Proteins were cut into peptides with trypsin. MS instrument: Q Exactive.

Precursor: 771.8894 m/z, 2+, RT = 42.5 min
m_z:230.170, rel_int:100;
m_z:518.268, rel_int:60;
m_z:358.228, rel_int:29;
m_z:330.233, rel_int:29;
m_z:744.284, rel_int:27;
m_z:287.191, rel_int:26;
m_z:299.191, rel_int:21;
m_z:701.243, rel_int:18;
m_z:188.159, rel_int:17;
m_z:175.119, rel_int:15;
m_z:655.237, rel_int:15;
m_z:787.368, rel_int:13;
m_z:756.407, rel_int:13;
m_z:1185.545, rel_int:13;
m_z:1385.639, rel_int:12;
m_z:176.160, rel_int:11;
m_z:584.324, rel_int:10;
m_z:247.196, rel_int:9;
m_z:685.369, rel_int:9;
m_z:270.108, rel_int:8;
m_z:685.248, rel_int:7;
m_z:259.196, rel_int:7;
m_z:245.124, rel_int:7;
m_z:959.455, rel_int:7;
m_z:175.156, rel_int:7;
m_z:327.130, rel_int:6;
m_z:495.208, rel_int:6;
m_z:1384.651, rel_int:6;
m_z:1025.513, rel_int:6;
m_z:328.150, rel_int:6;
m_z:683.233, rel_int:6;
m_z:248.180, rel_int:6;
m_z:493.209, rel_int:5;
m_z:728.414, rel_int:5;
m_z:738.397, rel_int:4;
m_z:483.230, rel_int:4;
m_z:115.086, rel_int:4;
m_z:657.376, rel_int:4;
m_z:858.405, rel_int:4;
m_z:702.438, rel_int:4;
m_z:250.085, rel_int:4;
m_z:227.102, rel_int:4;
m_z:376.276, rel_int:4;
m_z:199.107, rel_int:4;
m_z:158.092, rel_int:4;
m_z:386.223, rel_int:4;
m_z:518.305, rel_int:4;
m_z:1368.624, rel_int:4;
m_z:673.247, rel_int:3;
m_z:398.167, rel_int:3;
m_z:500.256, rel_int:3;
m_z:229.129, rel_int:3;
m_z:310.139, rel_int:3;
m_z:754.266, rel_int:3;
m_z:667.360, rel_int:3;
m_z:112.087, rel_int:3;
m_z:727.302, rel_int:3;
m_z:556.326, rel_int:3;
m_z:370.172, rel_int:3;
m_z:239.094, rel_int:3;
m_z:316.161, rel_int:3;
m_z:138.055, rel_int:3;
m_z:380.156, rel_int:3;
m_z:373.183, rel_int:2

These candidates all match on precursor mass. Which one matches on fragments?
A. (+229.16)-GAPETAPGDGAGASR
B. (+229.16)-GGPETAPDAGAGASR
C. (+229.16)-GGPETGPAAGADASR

A, sequence (+229.16)-GAPETAPGDGAGASR. The b and y ion matches total 12 for A, 4 for B and 2 for C.

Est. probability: 0.99
Matched peaks: 112.087 is imm R-NH3 | 158.092 is y1-NH3 | 175.119 is y1 | 199.107 is internal PE-CO | 227.102 is internal PE | 230.170 is intact tag | 245.124 is y2-NH3 | 259.196 is a1 | 270.108 is internal PGD | 287.191 is b1 | 310.139 is internal PET-H2O | 316.161 is y3-NH3 | 327.130 is internal PGDG | 328.150 is internal PET | 330.233 is a2 | 358.228 is b2 | 373.183 is y4-NH3 | 398.167 is internal PGDGA | 500.256 is y6-H2O | 518.268 is y6 | 556.326 is a4 | 584.324 is b4 | 657.376 is a5 | 667.360 is b5-H2O | 685.369 is b5 | 728.414 is a6 | 738.397 is b6-H2O | 756.407 is b6 | 787.368 is y9 | 858.405 is y10 | 959.455 is y11 | 1025.513 is b9 | 1185.545 is y13